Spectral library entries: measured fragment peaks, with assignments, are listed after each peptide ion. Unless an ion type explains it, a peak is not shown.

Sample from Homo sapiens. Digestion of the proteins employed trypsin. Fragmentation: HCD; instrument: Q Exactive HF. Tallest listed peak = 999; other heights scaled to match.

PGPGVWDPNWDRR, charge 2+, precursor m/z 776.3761
    155.081 -> 76 = b2
    175.119 -> 327 = y1
    254.148 -> 53 = PGV internal
    309.156 -> 89 = b4
    313.208 -> 51 = y2-H2O
    331.221 -> 339 = y2
    380.232 -> 124 = a5
    408.226 -> 213 = b5
    422.213 -> 127 = y6^2
    555.257 -> 187 = PGVWD internal
    594.305 -> 81 = b6
    669.312 -> 174 = PNWDR internal
    690.817 -> 40 = y11-NH3^2
    691.324 -> 93 = b7-H2O
    699.343 -> 109 = y11^2
    709.331 -> 999 = b7
    727.848 -> 69 = y12^2
    728.352 -> 69 = y5-H2O
    746.358 -> 42 = y5
    767.375 -> 123 = parent-H2O^2
    767.869 -> 293 = parent-NH3^2
    825.413 -> 391 = y6-H2O
    826.404 -> 293 = y6-NH3
    843.423 -> 880 = y6
    1127.496 -> 58 = y8-NH3
    1221.535 -> 172 = b11
    1377.623 -> 49 = b12
    1378.621 -> 50 = b12 iso1
P(correct): 99%

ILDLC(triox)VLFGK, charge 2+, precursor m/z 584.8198
    84.081 -> 72 = imm(K-NH3)
    86.097 -> 999 = imm(L/I)
    120.081 -> 72 = imm(F)
    129.102 -> 116 = y1-H2O
    130.087 -> 51 = y1-NH3
    147.113 -> 123 = y1
    185.165 -> 12 = VL-CO internal
    186.124 -> 60 = y2-H2O
    187.107 -> 28 = y2-NH3
    199.181 -> 390 = a2
    201.124 -> 26 = LD-CO internal
    204.134 -> 458 = y2
    213.159 -> 12 = VL internal
    227.175 -> 123 = b2
    229.118 -> 36 = LD internal
    233.165 -> 19 = LF-CO internal
    261.160 -> 21 = LF internal
    282.181 -> 35 = y5^2
    342.203 -> 172 = b3
    351.203 -> 623 = y3
    364.155 -> 52 = LC(triox)V internal
    380.114 -> 20 = DLC(triox) internal
    427.292 -> 21 = a4
    455.288 -> 53 = b4
    464.288 -> 656 = y4
    477.237 -> 18 = LC(triox)VL internal
    479.182 -> 80 = DLC(triox)V internal
    493.198 -> 43 = LDLC(triox) internal
    563.356 -> 108 = y5
    606.279 -> 56 = b5
    705.349 -> 40 = b6
    714.351 -> 21 = y6
P(correct): 90%